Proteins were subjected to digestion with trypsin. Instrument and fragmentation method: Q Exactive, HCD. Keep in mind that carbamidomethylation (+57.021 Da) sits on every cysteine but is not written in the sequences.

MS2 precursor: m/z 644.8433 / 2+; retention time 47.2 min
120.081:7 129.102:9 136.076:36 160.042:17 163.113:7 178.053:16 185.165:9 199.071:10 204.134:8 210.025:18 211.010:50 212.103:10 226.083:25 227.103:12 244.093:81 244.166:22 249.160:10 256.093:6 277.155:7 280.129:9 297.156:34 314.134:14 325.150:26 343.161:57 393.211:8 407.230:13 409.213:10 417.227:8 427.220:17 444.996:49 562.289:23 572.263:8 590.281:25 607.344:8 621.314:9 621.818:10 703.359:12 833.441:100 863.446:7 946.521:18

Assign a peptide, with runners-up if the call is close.
ENVIPESLYPK, 0.99

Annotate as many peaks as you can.
* 129.102 = y1-H2O
* 136.076 = Imm-Y
* 226.083 = b2-H2O
* 227.103 = internal-PE
* 244.093 = b2
* 244.166 = y2
* 249.160 = internal-LY-CO
* 277.155 = internal-LY
* 314.134 = internal-PES
* 325.150 = b3-H2O
* 343.161 = b3
* 407.230 = y3
* 417.227 = y7^2+
* 427.220 = internal-IPES
* 590.281 = internal-PESLY
* 607.344 = y5
* 833.441 = y7
* 946.521 = y8

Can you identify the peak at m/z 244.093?
m/z 244.093 corresponds to b2, i.e. the first 2 residues (EN), charge 1+.